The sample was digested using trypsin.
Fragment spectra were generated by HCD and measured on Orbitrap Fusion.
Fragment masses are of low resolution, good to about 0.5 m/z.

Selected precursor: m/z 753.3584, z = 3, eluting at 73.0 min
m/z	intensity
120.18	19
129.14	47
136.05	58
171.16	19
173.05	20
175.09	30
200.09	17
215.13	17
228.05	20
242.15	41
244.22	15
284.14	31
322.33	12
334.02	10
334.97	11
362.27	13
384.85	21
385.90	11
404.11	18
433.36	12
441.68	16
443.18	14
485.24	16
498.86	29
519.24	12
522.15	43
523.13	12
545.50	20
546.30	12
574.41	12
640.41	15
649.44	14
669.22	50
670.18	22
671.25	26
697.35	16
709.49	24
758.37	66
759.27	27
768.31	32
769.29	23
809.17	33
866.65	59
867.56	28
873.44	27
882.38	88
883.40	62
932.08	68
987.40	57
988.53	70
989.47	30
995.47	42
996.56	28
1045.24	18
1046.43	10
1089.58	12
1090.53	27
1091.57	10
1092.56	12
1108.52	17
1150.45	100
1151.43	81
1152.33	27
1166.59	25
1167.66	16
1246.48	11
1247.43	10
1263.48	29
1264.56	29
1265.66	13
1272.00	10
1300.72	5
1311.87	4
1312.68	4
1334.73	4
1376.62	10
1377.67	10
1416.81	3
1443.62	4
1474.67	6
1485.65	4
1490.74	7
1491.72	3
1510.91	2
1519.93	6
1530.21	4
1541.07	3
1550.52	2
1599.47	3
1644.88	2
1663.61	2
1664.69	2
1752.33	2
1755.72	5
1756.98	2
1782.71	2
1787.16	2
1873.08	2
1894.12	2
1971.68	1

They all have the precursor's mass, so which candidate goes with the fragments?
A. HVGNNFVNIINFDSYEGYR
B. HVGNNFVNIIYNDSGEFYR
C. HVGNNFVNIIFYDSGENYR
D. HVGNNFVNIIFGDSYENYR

HVGNNFVNIIYNDSGEFYR, choice B.

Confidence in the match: high, 99%
Peak annotations: 1150.45 is y9, 882.38 is b8, 1151.43 is y9 iso1, 758.37 is y6, 883.40 is b8 iso1, 136.05 is imm(Y), 987.40 is y8, 669.22 is b6, 522.15 is b5, 995.47 is b9, 768.31 is b7, 175.09 is y1, 1263.48 is y10, 1264.56 is y10 iso1, 996.56 is b9 iso1, 873.44 is y7, 759.27 is y6 iso1, 1090.53 is b10-H2O, 671.25 is y5, 670.18 is b6 iso1, 384.85 is b7²⁺, 120.18 is imm(F), 1108.52 is b10, 485.24 is y3, 441.68 is b8²⁺, 523.13 is b5 iso1, 1246.48 is y10-NH3, 1376.62 is y11, 1377.67 is y11 iso1, 1247.43 is y10-NH3 iso1, 1091.57 is b10-H2O iso1, 1490.74 is y12, 1755.72 is b16-H2O, 1491.72 is y12 iso1, 1644.88 is b15